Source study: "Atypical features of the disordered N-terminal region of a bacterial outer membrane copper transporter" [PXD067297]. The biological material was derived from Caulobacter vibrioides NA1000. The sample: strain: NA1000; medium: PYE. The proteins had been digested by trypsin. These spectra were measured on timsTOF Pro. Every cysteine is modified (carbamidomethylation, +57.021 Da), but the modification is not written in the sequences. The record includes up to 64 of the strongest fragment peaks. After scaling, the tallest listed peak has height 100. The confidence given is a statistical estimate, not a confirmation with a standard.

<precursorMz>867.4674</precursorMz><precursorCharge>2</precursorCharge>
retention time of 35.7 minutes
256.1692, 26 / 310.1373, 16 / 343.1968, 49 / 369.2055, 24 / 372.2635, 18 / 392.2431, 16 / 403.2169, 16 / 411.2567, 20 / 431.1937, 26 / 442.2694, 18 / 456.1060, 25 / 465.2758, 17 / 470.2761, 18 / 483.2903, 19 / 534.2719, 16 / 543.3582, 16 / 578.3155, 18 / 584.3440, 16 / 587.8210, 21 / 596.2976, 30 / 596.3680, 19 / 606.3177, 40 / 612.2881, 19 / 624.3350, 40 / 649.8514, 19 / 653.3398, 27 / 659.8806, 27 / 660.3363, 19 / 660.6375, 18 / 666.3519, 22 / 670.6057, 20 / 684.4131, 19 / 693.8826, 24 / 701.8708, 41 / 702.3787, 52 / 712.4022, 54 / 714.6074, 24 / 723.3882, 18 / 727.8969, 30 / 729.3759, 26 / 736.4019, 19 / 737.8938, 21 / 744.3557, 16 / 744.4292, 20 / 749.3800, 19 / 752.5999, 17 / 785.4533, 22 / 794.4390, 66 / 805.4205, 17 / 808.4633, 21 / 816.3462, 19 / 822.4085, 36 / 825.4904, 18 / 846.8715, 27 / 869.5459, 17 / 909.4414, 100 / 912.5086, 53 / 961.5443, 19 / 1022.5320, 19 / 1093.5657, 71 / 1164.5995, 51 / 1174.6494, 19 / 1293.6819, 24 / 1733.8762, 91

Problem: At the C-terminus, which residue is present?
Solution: E, glutamate.

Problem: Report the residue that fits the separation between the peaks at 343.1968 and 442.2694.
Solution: The spacing of 99.0726 matches valine (V), whose residue mass is 99.0684.

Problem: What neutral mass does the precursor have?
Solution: 1732.920 Da, calculated as (m/z − 1.00728) × 2.

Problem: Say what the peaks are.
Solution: 403.22: y4, 822.41: y8, 909.44: y9 +S, 1022.53: y10 +L, 1093.57: y11 +A, 1164.60: y12 +A, 343.20: b3 +TQL, 442.27: b4 +V, 712.40: b7 +QAA, 825.49: b8 +L, 912.51: b9 +S, 666.35: b13++, 701.87: b14++ +A, 624.34: b6-NH3, 808.46: b8-NH3, 702.38: b14++ isotope

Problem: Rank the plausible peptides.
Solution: TQLVQAALSPAHNAIAE [probable]

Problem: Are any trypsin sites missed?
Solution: No, none.

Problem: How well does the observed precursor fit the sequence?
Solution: The computed m/z is 867.4627; the error is therefore +5.4 ppm.

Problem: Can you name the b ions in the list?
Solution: b3, b4, b7, b8, b9, b13 and b14.